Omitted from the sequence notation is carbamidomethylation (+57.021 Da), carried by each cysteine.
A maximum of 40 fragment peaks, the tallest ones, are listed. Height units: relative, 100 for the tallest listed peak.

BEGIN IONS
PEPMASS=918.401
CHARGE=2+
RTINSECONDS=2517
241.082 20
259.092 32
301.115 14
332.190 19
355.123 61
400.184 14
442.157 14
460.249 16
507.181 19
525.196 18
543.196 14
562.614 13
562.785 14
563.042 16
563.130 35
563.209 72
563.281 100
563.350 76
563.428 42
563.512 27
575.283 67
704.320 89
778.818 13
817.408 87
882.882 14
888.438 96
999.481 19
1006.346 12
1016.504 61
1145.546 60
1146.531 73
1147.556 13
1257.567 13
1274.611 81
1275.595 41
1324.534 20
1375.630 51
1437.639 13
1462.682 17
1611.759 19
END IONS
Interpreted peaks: b2-H2O at 241.082; b2 at 259.092; y3 at 332.190; b3-H2O at 355.123; b4-H2O at 442.157; y4 at 460.249; b5-H2O at 543.196; y5 at 575.283; y6 at 704.320; y7 at 817.408; y8 at 888.438; y9-NH3 at 999.481; y9 at 1016.504; y10 at 1145.546; y11-NH3 at 1257.567; y11 at 1274.611; y12 at 1375.630; y13 at 1462.682
Top candidate: EENSTEEQALEDQNAK as its M+1 isotope
Estimated probability: 90%
Lower-ranked matches: none found
Modifications: none | Theoretical neutral mass: 1833.7864 Da | Explained intensity: 55% | Backbone bonds with an ion: 12 of 15 | Protein match: Something about silencing protein 10 (UTP3, Q9NQZ2) | Neutral mass: 1834.787 Da (M+1 peak) | Order not shown by the fragments: N14-K16

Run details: The biological source of the sample is Homo sapiens. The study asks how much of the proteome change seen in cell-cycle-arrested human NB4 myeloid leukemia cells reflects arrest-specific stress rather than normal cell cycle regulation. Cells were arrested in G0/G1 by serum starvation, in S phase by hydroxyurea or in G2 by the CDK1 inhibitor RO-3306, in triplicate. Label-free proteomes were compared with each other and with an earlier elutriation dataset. Digestion enzyme: trypsin. Spectra were acquired by HCD fragmentation.